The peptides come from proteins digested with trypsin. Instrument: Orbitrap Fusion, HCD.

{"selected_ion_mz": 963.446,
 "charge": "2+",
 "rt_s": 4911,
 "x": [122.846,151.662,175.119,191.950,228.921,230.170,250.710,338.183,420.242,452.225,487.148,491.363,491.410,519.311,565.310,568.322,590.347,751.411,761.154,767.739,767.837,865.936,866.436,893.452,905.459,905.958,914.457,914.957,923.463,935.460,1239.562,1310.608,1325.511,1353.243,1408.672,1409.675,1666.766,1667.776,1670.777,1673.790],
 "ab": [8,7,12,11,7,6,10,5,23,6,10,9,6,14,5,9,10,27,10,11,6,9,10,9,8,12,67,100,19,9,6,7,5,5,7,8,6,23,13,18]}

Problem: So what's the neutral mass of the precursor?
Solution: Evaluating 2 × (m/z − 1.00728) gives 1924.877 Da.

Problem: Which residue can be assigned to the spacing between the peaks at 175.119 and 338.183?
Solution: The distance between the peaks is 163.064, which fits the residue mass of tyrosine (Y), 163.063.

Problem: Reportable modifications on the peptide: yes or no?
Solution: Yes. The peptide carries the following: a TMTpro tag on the N-terminus and phosphorylation on S7.

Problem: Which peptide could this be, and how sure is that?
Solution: [+304.2071]-DVASTDS[+79.9663]DSVLNYR, probability 98%

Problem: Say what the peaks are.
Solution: 914.957 precursor-H3PO4^2 isotope | 914.457 precursor-H3PO4^2 | 751.411 y6 | 420.242 b1 | 519.311 b2 | 175.119 y1 | 866.436 y7 | 590.347 b3 | 893.452 b6 | 935.460 y8-H3PO4 | 1409.675 y13-H3PO4 isotope | 1408.672 y13-H3PO4 | 452.225 y3 | 338.183 y2 | 565.310 y4

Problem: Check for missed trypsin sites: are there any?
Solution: Count: 0.

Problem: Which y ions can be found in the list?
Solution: y1, y2, y3, y4, y6 and y7.

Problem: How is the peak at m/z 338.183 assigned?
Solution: At m/z 338.183: y2, corresponding to the last 2 residues (YR), charge 1+.